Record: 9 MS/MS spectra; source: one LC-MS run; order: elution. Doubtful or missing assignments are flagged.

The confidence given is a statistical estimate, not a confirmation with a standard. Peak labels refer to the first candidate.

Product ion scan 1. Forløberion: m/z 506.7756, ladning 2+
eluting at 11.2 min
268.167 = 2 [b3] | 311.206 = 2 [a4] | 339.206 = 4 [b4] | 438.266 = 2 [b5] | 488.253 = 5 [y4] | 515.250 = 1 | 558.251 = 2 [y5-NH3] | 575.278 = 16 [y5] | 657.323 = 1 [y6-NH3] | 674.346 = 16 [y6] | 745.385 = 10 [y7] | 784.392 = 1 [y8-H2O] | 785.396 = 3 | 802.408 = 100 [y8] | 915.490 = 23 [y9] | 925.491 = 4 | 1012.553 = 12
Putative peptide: PIGAVSPTN[Deamidated]R - highly likely, 95%

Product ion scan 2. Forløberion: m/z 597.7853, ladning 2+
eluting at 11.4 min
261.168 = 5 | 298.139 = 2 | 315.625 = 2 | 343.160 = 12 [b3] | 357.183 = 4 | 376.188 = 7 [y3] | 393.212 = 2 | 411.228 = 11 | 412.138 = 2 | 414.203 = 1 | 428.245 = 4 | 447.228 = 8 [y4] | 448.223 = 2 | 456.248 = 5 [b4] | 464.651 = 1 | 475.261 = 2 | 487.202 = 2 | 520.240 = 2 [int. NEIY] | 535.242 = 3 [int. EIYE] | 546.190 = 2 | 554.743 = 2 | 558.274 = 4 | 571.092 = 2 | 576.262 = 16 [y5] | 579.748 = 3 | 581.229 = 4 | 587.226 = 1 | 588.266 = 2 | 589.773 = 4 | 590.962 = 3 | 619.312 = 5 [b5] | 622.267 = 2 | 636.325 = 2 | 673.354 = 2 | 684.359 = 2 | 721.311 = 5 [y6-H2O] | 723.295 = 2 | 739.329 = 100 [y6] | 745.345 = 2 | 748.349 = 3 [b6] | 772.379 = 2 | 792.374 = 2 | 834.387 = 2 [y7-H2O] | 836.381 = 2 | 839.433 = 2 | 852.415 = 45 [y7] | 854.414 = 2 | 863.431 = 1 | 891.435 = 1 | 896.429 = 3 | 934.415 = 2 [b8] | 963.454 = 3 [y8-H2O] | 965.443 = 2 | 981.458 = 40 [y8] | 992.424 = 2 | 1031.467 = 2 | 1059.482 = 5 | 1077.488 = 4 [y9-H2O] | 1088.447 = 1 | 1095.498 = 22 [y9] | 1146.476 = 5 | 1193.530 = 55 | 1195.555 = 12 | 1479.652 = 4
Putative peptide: VNEIYEAN[Deamidated]NK - more likely than not, 65% / VNEIYEANN[Deamidated]K - less likely, 35%
The doubt is over which residue is modified.

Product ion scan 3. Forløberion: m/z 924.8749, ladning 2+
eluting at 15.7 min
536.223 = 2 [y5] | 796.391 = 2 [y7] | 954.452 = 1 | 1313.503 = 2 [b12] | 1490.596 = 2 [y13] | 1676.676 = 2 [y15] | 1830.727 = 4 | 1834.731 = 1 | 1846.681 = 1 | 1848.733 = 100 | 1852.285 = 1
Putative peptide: ATGEC[Carbamidomethyl]TC[Propionamide]DSGFIGSGC[Carbamidomethyl]R - less likely, 35%

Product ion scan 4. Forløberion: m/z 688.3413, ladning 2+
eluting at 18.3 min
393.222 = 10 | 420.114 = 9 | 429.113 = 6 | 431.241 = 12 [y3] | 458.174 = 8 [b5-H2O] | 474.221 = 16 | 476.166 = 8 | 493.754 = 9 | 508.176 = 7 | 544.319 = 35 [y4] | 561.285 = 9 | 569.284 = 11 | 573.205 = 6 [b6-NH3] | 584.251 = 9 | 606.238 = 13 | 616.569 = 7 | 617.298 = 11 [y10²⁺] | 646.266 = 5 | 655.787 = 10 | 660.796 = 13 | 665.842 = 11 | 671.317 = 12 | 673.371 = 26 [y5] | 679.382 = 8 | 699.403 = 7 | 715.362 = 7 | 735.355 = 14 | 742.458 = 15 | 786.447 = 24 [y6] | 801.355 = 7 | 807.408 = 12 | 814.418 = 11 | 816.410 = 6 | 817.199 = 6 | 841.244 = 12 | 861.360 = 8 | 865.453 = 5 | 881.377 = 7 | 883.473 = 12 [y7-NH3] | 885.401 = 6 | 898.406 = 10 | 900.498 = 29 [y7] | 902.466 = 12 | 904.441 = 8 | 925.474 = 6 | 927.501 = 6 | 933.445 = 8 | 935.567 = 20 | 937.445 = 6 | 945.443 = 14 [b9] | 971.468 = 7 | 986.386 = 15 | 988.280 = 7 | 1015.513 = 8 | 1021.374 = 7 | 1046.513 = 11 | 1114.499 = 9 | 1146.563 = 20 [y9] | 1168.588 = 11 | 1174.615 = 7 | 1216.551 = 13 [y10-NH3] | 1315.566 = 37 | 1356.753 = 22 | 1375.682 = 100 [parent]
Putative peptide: AASN[Deamidated]MNLEIQQR - highly likely, 95%

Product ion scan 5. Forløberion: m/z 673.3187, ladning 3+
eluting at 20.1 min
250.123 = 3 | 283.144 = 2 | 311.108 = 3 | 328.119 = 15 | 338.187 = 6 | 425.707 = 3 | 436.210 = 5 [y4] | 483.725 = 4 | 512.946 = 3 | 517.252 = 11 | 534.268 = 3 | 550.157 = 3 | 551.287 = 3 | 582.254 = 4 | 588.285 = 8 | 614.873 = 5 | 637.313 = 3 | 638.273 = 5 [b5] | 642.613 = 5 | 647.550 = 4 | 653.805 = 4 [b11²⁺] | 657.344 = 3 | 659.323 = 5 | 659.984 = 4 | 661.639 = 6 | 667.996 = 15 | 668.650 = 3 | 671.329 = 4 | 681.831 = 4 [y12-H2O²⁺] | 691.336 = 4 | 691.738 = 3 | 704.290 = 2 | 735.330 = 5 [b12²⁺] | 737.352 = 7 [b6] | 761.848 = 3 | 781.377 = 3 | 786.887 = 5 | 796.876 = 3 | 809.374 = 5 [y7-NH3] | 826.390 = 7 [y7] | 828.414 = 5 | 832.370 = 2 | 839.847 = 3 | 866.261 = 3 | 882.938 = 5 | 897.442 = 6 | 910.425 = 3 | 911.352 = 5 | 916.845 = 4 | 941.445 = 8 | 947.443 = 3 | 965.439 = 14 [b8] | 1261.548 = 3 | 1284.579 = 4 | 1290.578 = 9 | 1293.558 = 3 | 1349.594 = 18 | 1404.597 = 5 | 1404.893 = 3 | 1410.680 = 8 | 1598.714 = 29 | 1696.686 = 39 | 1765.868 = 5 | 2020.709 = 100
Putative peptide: HHQ[Deamidated]AYVNNINNYISSDK - about even, 55% / HHQAYVNN[Deamidated]INNYISSDK - less likely, 10%
The doubt is over which residue is modified.

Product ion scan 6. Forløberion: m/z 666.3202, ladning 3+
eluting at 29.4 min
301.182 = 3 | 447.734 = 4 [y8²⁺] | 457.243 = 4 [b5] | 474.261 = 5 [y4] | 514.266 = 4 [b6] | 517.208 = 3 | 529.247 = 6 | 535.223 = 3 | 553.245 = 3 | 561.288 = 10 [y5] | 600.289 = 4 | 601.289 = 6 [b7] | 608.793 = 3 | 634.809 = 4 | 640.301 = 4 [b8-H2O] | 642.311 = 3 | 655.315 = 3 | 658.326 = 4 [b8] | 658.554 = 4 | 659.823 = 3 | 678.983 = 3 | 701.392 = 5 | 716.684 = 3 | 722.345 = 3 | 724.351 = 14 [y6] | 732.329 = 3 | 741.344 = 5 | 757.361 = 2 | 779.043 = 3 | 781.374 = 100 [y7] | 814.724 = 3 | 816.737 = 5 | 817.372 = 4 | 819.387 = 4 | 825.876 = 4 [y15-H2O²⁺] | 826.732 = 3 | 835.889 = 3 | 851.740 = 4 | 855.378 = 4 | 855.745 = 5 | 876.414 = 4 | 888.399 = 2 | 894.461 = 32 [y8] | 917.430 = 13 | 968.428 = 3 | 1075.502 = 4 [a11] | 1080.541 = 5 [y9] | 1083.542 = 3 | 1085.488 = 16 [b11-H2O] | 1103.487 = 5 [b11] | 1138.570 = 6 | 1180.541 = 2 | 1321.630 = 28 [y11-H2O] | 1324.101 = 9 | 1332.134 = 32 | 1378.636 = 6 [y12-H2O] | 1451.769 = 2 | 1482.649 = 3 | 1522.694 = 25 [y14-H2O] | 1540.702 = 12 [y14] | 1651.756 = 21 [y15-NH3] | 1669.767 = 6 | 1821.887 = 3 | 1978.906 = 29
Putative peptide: SAAVQGSGW[Oxidation]GWLGYSPETK - more likely than not, 70%

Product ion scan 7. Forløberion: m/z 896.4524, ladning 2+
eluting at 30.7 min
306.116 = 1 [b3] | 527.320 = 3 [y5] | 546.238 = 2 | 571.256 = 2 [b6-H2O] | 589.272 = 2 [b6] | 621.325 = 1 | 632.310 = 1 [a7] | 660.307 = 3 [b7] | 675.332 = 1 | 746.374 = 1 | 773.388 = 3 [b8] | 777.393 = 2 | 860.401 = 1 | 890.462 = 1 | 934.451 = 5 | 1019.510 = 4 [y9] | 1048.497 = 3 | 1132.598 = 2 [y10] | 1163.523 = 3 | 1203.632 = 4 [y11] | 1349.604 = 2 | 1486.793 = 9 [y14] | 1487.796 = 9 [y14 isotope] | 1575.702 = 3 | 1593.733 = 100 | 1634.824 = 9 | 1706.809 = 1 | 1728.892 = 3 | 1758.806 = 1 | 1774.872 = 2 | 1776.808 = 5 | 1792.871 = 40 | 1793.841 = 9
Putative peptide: SAM[Oxidation]PSVALSEEFPSVPK - highly likely, 90%
Specificity: one end was not made by the enzyme

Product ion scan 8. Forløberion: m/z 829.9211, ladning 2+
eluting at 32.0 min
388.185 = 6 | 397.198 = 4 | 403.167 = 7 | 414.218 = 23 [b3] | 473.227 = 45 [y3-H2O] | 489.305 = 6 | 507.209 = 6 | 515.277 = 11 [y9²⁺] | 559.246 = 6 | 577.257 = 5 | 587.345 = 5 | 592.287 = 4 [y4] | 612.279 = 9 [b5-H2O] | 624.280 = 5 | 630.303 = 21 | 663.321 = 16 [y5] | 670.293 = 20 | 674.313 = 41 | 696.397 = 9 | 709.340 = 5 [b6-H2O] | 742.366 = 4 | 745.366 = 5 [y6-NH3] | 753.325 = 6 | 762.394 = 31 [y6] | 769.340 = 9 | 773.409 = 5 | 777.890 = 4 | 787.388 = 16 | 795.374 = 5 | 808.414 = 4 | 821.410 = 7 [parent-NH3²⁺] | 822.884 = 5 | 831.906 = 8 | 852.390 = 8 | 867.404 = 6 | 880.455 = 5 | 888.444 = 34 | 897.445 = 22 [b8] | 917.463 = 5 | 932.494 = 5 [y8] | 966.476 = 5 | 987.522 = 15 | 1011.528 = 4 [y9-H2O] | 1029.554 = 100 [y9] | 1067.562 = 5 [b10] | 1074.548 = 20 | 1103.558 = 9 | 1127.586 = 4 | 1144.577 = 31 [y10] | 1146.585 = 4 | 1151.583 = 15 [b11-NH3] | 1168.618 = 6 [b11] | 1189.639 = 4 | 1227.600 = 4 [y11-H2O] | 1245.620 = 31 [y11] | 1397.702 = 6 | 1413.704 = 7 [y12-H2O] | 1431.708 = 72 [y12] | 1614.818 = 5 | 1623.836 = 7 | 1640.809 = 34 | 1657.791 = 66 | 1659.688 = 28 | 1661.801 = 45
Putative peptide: NLWTDPGIVATW[Oxidation]NR - more likely than not, 70%

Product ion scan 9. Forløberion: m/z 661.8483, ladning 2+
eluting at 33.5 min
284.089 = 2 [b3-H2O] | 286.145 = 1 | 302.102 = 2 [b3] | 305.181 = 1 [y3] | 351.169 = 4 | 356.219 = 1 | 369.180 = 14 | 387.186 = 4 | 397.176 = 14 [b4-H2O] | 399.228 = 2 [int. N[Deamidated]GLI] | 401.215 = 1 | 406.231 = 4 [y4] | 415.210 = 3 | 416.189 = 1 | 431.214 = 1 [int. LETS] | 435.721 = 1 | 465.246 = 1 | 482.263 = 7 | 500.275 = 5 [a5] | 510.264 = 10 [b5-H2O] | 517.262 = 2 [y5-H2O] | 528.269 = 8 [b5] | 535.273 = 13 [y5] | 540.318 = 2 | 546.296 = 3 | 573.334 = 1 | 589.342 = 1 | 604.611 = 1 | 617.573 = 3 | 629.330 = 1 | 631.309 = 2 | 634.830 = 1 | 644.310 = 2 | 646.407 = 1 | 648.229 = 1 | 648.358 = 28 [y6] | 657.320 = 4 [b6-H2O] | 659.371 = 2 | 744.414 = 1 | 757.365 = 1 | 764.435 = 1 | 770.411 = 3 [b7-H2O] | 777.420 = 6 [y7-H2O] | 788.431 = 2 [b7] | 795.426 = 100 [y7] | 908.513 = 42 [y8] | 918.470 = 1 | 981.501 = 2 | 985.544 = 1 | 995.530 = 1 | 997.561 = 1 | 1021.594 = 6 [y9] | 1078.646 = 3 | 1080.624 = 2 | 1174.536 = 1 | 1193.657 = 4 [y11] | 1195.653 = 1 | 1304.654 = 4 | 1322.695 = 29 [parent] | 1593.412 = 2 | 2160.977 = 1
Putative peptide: EN[Deamidated]GLIFLETSAK - almost certain, 98%

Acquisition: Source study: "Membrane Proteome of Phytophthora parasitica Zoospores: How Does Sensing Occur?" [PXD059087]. Material from Phytophthora nicotianae was analysed. Sample conditions: material: zoospore flagella membrane fraction; time: zoospore stage; medium: V8 liquid medium, then 2% water agar for 7 days, zoospores released in water; extract: membrane-enriched (Mem-PER), SDS-PAGE gel band in-gel tryptic digest. Digest: trypsin. Recorded on timsTOF Pro.